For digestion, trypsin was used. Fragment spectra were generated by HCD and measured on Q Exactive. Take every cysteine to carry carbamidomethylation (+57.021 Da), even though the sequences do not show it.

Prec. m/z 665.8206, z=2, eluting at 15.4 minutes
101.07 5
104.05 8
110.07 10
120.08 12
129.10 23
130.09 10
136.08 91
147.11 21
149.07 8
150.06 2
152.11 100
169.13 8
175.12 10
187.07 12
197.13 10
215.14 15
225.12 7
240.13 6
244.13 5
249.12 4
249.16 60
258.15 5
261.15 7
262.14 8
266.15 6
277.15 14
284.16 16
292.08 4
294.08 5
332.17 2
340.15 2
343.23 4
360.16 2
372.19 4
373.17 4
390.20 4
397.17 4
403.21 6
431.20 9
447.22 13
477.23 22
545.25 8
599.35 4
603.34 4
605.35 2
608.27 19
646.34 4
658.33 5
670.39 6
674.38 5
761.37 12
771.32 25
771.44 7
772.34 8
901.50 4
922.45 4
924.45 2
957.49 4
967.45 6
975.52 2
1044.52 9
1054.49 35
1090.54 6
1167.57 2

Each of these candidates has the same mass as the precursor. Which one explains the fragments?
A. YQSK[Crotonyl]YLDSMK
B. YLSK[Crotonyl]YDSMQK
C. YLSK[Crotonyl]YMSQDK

Answer C: YLSK[Crotonyl]YMSQDK. Tally of matched b and y ions: 2 for A, 7 for B and 9 for C.

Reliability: 99%
Fragment ions: Q immonium at 101.07 | M immonium at 104.05 | y1-H2O+ at 129.10 | y1-NH3+ at 130.09 | Y immonium at 136.08 | y1+ at 147.11 | y2-H2O+ at 244.13 | a2+ at 249.16 | y2+ at 262.14 | int(SK[Crotonyl]-H2O) at 266.15 | b2+ at 277.15 | int(SK[Crotonyl]) at 284.16 | y3-H2O+ at 372.19 | y3-NH3+ at 373.17 | y3+ at 390.20 | int(SK[Crotonyl]Y) at 447.22 | y4+ at 477.23 | y5+ at 608.27 | y7+ at 967.45 | y8+ at 1054.49 | y9+ at 1167.57